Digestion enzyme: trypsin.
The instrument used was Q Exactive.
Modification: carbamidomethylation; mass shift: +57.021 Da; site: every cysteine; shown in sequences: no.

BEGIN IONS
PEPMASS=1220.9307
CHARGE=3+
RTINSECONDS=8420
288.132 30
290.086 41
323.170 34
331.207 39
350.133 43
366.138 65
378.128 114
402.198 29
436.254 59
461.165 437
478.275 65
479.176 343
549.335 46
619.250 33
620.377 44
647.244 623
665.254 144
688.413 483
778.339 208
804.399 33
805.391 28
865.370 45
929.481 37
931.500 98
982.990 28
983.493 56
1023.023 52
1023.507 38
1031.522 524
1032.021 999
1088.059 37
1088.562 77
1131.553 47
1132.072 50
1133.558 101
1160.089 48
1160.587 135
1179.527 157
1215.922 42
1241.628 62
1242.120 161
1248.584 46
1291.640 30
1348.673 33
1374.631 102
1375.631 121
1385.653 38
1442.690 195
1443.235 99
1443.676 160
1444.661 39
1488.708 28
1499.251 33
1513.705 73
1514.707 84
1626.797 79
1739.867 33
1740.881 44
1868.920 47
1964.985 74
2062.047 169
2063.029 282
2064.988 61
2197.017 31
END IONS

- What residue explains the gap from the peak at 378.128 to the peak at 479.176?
  Difference 101.048, in line with threonine (T) (residue mass 101.048).

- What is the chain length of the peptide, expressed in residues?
  It contains 34 residues.

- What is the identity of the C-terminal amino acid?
  Arginine, written R.

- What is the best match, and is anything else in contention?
  1. (ac)-GDYTWISTNVYGSLPPGAILAGHDSDQDPIFVGR | 99%

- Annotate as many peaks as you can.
  int TW = 288.13; int PPGA = 323.17; y3 = 331.21; a3 = 350.13; b3 = 378.13; int STNV = 402.20; int PPGAI = 436.25; b4-H2O = 461.17; y4 = 478.28; b4 = 479.18; int PPGAIL = 549.34; b5-H2O = 647.24; b5 = 665.25; y6 = 688.41; b6 = 778.34; y15-NH3^2 = 805.39; b7 = 865.37; y8 = 931.50; y19^2 = 982.99; y19^2 isotope = 983.49; y20^2 = 1031.52; y20^2 isotope = 1032.02; y21^2 = 1088.06; y21^2 isotope = 1088.56; y10 = 1133.56; y23^2 = 1160.09; b10 = 1179.53; y24^2 = 1241.63; y24^2 isotope = 1242.12; y11 = 1248.58; y12 = 1385.65; y14 = 1513.71; y14 isotope = 1514.71; y15 = 1626.80; y16 = 1739.87; y16 isotope = 1740.88; y19 = 1964.99; y20 = 2062.05

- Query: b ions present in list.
  b3, b4, b5, b6, b7 and b10.

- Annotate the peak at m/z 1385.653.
  The signal at m/z 1385.653 is annotated y12: the last 12 residues (HDSDQDPIFVGR), charge 1+.